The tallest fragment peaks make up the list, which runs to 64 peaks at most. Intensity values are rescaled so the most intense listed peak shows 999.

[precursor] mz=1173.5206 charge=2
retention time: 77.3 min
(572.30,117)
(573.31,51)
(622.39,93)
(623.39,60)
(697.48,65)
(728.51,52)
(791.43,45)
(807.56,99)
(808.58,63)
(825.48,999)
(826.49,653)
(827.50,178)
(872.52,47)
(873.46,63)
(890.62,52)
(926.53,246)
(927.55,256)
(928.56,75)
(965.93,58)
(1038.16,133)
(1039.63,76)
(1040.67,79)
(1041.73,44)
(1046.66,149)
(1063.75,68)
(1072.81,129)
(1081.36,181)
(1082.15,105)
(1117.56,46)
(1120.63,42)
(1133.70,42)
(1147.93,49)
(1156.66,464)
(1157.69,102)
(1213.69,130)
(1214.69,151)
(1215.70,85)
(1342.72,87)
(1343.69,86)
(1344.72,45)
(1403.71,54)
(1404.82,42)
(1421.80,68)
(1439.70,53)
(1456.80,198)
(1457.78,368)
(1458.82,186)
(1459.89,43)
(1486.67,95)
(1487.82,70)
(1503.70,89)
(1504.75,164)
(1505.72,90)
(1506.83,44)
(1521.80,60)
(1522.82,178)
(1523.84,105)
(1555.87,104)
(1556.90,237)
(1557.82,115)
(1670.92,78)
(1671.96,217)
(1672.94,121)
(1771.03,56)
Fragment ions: 572.30 y5, 728.51 y7, 825.48 y8, 926.53 y9, 1039.63 y10, 1213.69 y11, 1342.72 y12, 1456.80 y13, 1555.87 y14, 1670.92 y15, 1081.36 y20^2, 791.43 b8, 890.62 b9, 1133.70 b11, 1521.80 b14, 807.56 y8-H2O, 1439.70 y13-NH3, 872.52 b9-H2O, 873.46 b9-NH3, 1403.71 b13-NH3, 1503.70 b14-H2O, 1504.75 b14-NH3, 573.31 y5 iso1, 808.58 y8-H2O iso1, 826.49 y8 iso1, 1343.69 y12 iso1, 1404.82 b13-NH3 iso1, 1505.72 b14-NH3 iso1
Best hit: GQSGSC[+57.0215]VDVNEC[+71.0371]LTPGVC[+57.0215]AHGK, high
Calculated mass: 2345.0199 Da; Precursor mass error: +2.9 ppm; Matched intensity: 48%; Bonds covered: 11 of 21

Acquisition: Derived from Homo sapiens. The sample: material: carotid atherosclerotic plaque tissue; clinical group: carotid atherosclerosis; method: SDS-PAGE in-gel tryptic digest, label-free LC-MS/MS; fraction: gel band 1. The proteins were cleaved with trypsin. Fragmentation: CID. Expect fragment mass errors of up to 0.5 m/z.